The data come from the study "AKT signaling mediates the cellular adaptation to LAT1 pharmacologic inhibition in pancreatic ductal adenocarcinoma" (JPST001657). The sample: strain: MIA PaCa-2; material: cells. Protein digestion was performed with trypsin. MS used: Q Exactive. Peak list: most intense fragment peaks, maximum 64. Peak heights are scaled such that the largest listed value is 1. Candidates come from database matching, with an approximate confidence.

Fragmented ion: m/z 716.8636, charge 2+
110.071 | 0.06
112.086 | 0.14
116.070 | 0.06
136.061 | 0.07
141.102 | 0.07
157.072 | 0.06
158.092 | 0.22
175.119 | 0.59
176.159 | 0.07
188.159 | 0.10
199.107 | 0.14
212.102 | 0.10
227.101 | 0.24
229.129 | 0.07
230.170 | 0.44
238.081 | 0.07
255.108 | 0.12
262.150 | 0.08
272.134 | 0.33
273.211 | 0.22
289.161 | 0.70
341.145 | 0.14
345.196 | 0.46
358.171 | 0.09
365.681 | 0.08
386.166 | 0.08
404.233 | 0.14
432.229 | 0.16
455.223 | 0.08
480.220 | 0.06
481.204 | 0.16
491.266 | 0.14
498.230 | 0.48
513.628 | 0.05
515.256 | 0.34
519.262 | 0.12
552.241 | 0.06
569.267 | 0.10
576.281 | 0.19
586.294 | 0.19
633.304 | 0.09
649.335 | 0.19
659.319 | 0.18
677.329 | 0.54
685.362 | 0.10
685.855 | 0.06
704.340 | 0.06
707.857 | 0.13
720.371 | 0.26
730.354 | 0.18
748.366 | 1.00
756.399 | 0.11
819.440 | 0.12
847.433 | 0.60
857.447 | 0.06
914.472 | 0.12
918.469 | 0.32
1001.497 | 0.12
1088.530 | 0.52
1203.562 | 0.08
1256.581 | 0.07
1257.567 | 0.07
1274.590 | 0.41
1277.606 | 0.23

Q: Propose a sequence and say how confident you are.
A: {"[TMT6plex]-DSSGTAVAPENR": "99%"}

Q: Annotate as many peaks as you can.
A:
- 175.119: y1
- 289.161: y2
- 515.256: y4
- 586.294: y5
- 685.362: y6
- 756.399: y7
- 857.447: y8
- 914.472: y9
- 1001.497: y10
- 1088.530: y11
- 345.196: b1
- 432.229: b2
- 519.262: b3
- 576.281: b4
- 677.329: b5
- 748.366: b6
- 847.433: b7
- 918.469: b8
- 158.092: y1-NH3
- 272.134: y2-NH3
- 498.230: y4-NH3
- 569.267: y5-NH3
- 659.319: b5-H2O
- 730.354: b6-H2O
- 404.233: a2
- 491.266: a3
- 649.335: a5
- 720.371: a6
- 819.440: a7
- 707.857: precursor-H2O++
- 199.107: PE-CO internal
- 227.101: PE internal
- 341.145: PEN internal
- 112.086: imm R-NH3
- 230.170: cleaved tag